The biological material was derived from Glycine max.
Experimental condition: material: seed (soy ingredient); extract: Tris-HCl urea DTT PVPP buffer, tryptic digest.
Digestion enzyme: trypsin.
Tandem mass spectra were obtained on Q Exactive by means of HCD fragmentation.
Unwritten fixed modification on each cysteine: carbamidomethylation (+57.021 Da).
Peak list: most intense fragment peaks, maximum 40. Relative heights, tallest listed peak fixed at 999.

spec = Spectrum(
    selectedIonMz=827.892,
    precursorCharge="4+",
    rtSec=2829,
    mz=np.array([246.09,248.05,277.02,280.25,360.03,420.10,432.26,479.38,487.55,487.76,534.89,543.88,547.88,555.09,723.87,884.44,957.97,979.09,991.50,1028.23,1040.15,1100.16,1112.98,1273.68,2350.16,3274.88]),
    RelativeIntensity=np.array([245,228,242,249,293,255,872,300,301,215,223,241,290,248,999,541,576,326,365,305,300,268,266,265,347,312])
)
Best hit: NTGNLLGVCGMNYFASYPTKEESETLVSAR
Estimated probability: 0.60
Alternatives: anything else, probability 0.40
Precursor neutral mass: 3307.539 Da
Peak annotations: 432.26 [y4], 723.87 [y13++], 884.44 [y16++], 957.97 [y17++], 991.50 [y9]